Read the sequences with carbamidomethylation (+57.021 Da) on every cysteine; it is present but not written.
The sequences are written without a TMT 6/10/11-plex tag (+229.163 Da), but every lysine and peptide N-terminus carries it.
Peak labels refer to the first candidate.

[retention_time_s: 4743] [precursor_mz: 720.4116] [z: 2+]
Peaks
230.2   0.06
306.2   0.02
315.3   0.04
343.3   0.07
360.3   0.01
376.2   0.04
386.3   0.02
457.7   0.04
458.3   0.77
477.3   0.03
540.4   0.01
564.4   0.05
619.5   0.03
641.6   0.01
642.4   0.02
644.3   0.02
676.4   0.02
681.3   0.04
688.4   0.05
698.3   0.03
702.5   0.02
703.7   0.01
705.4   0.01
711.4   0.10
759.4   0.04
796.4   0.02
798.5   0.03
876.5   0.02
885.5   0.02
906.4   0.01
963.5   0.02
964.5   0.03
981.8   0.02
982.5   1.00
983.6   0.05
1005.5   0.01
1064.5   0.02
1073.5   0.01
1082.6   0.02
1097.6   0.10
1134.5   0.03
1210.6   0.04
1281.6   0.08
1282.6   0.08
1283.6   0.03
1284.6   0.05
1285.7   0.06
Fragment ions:
- y1 +K, 376.2
- y2 +T, 477.3
- y3 +S, 564.4
- y5 +SF, 798.5
- y7 +PS, 982.5
- y8 +D, 1097.6
- b1 +L, 343.3
- b2 +D, 458.3
- b4 +PS, 642.4
- b6 +SF, 876.5
- b7 +S, 963.5
- b8 +T, 1064.5
- y7-H2O, 964.5
- a1, 315.3
- y7 13C, 983.6
Likeliest peptide: LDPSSFSTK
Match confidence: 99%
PTMs: only the fixed ones
Elemental formula: C59[13C]8H108N12[15N]2O20
Theoretical neutral mass: 1438.8073 Da
Error: +0.9 ppm
Cleavages seen: 6 of 8
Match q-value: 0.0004
Observed mass: 1438.809 Da

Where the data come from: The sample is from Homo sapiens. Sample conditions: run type: fraction series; strain: Jurkat; material: cells; health: T-cell acute lymphoblastic leukemia cell line; time: 4 hours; tmt channels: vehicle (DMSO) x3, ALV1 1 µM, ALV2 1 µM; fraction: 2. Digestion protease: trypsin. Precursors were fragmented using CID; instrument: Orbitrap Fusion Lumos. The fragment scans are low resolution (about ±0.5 m/z).